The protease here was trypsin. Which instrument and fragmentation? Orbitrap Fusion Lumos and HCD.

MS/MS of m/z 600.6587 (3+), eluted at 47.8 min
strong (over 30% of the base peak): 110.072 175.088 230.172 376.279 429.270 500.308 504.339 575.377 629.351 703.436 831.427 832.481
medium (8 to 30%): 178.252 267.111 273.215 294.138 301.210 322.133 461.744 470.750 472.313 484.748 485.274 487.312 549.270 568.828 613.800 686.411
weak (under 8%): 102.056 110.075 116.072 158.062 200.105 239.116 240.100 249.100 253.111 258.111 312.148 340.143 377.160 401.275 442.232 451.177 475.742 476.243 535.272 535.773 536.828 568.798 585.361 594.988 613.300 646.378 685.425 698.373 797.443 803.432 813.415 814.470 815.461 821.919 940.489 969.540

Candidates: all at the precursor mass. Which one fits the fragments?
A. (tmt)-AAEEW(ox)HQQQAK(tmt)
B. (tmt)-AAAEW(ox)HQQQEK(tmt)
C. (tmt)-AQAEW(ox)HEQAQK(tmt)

C, i.e. (tmt)-AQAEW(ox)HEQAQK(tmt).

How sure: 90%
Peak identities: b4 = 629.35 | immonium H = 110.07 | b5 = 831.43 | y3 = 575.38 | intact tag = 230.17 | y5 = 832.48 | y4 = 703.44 | y2 = 504.34 | y1 = 376.28 | b3 = 500.31 | b2 = 429.27 | b6^2+ = 484.75 | y4-NH3 = 686.41 | b1 = 301.21 | int HE = 267.11 | a3 = 472.31 | b7^2+ = 549.27 | y2-NH3 = 487.31 | y6^2+ = 485.27 | a1 = 273.22 | y6 = 969.54 | a5 = 803.43 | b5-H2O = 813.42 | int W(ox)H-CO = 312.15 | y5-H2O = 814.47 | y5-NH3 = 815.46 | b6-H2O^2+ iso1 = 476.24 | int W(ox)H = 340.14 | b8^2+ = 613.30 | immonium E = 102.06 | y4-H2O = 685.43 | precursor-NH3^3+ = 594.99 | b6-H2O^2+ = 475.74 | int HE-CO = 239.12 | int EQ-H2O = 240.10 | a2 = 401.28 | int EQ = 258.11 | int HE-H2O = 249.10 | int QA = 200.11